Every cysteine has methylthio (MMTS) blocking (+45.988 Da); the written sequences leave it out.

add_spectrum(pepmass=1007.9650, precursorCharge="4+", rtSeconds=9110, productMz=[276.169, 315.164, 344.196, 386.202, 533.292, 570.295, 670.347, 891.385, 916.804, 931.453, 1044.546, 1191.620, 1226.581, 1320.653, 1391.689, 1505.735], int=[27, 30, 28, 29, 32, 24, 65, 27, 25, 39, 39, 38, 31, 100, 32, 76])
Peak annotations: y11 at 1320.653, y13 at 1505.735, y6 at 670.347, y9 at 1044.546, y8 at 931.453, y10 at 1191.620, y5 at 533.292, y12 at 1391.689, b4 at 315.164, b5 at 386.202, internal FK at 276.169
Proposed sequence: LGGSAEDNGDEQIFKVDNDESFGVNAEFLNFHEAVSK
Estimated probability: 90%
Lower-ranked matches: none
Mods: none
Molecular formula: C175H258N46O64
Calculated monoisotopic mass: 4027.8348 Da
Cleavages seen: 10 of 36
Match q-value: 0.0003
Source protein: Uncharacterized protein YMR315W (YMR315W, Q04869)
Order taken from the database: L1-S4, E6-V24, N30-F31, E33-K37

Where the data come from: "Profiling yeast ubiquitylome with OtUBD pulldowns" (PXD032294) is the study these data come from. Organism: Saccharomyces cerevisiae. Yeast grown in YPD to mid-log phase and lysed by cryogrinding with NEM. Lysate was native or urea-denatured, then pulled down with OtUBD or control resin and eluted with glycine pH 2.5. Proteins were MMTS-alkylated, trypsin-digested and analysed by LC-MS/MS on a Q Exactive. Experimental condition: material: whole cell lysate, affinity pulldown eluate; medium: YPD; time: mid-exponential phase. The digest was prepared with trypsin. The spectra were recorded on Q Exactive.